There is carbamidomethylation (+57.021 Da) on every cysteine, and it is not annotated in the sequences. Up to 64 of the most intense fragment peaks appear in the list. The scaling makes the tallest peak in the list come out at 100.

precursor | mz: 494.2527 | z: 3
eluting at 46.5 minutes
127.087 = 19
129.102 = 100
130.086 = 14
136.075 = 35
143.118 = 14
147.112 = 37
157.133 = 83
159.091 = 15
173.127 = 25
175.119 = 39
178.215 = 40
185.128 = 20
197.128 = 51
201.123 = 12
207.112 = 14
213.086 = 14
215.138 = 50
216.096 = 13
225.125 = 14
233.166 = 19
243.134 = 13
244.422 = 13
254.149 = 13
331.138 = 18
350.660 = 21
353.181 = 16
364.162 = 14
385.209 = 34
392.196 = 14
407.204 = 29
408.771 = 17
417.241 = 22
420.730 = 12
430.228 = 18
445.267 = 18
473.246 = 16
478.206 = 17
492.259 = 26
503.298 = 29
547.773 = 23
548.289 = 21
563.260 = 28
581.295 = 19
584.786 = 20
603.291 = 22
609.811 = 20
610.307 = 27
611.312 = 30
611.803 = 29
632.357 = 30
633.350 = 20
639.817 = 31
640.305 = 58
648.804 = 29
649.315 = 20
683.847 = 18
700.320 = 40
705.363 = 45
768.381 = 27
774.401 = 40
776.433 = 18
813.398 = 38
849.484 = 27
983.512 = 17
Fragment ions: y1-H2O = 129.102 | y1-NH3 = 130.086 | immonium Y = 136.075 | y1 = 147.112 | a2 = 157.133 | b2 = 185.128 | y6^2 = 353.181 | y3 = 392.196 | y9-NH3^2 = 547.773 | y10^2 = 584.786 | y11-H2O^2 = 639.817 | y11-NH3^2 = 640.305 | y11^2 = 648.804 | y6 = 705.363
Rank 1: ALQGDYKDVVNMK (90%)
Calculated monoisotopic mass: 1479.7392 Da | Mass error: -2.0 ppm | Bonds covered: 5 of 12 | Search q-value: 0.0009 | Protein: Transmembrane and coiled-coil domain-containing protein 3 (TMCO3, Q6UWJ1) | Protein positions: 120-132 | Measured neutral mass: 1479.736 Da | Order not shown by the fragments: A1-L2, G4-K7, D8-V10, N11-M12

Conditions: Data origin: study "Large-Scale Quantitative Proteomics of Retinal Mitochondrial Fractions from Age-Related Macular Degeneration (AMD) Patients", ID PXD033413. Organism(s): Homo sapiens. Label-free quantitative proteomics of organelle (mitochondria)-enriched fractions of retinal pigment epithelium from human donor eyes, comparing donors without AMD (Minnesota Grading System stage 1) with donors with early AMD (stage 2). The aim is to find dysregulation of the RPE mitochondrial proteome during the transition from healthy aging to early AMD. The sample: material: retinal pigment epithelium, organelle-enriched fraction; clinical group: no AMD (Minnesota Grading System stage 1). Digestion was done with trypsin. The data come from Orbitrap Fusion Lumos.